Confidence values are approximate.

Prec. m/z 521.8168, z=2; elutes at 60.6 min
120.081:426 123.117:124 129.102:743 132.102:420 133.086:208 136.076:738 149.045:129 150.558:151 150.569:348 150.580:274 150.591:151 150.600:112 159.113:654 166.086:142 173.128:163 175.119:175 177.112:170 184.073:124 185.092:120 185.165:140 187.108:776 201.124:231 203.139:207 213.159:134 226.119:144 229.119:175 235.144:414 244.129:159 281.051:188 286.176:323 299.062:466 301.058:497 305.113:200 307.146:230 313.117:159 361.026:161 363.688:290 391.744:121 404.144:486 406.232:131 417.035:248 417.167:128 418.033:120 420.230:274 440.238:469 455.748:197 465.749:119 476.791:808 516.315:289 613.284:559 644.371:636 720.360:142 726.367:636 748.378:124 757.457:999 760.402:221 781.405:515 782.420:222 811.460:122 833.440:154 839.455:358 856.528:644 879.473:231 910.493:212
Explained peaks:
757.46 y6
187.11 b2
159.11 a2
856.53 y7
644.37 y5
286.18 b3
516.32 y4
175.12 y1
Sequence: SVVLQVIER
Confidence: very high
Other possibilities: nothing close
PTMs: none
Elemental formula: C46H83N13O14
Theoretical neutral mass: 1041.6182 Da
Error: +0.8 ppm
Backbone bonds with an ion: 5 of 8
Protein match: E3 ubiquitin-protein ligase RNF213 (RNF213, Q63HN8)
Protein positions: 3228-3236
Species: Homo sapiens
Observed mass: 1041.619 Da
Order not shown by the fragments: S1-V2, V6-E8

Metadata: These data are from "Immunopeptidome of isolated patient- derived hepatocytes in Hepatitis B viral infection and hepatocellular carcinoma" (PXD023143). Sample species: Homo sapiens. Sample conditions: extract: HLA-I bound peptides (immunoprecipitation). There was no protease digestion in this experiment. The measurements used Orbitrap Fusion Lumos as the mass spectrometer and HCD for fragmentation.